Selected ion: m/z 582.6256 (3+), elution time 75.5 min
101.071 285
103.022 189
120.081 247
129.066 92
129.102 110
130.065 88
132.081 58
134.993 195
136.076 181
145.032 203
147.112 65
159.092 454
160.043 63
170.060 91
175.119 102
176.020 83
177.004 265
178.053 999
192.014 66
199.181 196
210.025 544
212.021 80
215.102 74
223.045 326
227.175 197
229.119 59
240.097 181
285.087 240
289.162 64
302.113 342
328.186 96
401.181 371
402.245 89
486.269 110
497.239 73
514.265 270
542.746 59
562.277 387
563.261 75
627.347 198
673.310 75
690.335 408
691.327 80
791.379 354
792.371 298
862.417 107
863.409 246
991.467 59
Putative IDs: {"WDVLIQQ[+0.9840]ATQC[+57.0215]LNR": "70%", "WDVLIQQATQ[+0.9840]C[+57.0215]LNR": "10%", "WDVLIQ[+0.9840]QATQC[+57.0215]LNR": "10%"}
The site of the modification is ambiguous.
From protein: Heterogeneous nuclear ribonucleoprotein U-like protein 1 (Hnrnpul1, Q8VDM6) | Position in protein: 478-491
Peak assignments (best match):
| m/z | ion |
|---|---|
| 101.07 | immonium Q |
| 159.09 | immonium W |
| 175.12 | y1 |
| 289.16 | y2 |
| 302.11 | b2 |
| 328.19 | DVL internal |
| 401.18 | b3 |
| 402.25 | y3 |
| 486.27 | a4 |
| 514.27 | b4 |
| 562.28 | y4 |
| 627.35 | b5 |
| 673.31 | y5-NH3 |
| 690.34 | y5 |
| 791.38 | y6 |
| 862.42 | y7 |
| 991.47 | y8 |

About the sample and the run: Taxon: Mus musculus. Sample conditions: strain: mHippoE-2; material: hippocampal cell line lysate; extract: RNA pulldown, streptavidin-agarose, biotin elution. The proteins underwent trypsin digestion. Which instrument? Q Exactive HF.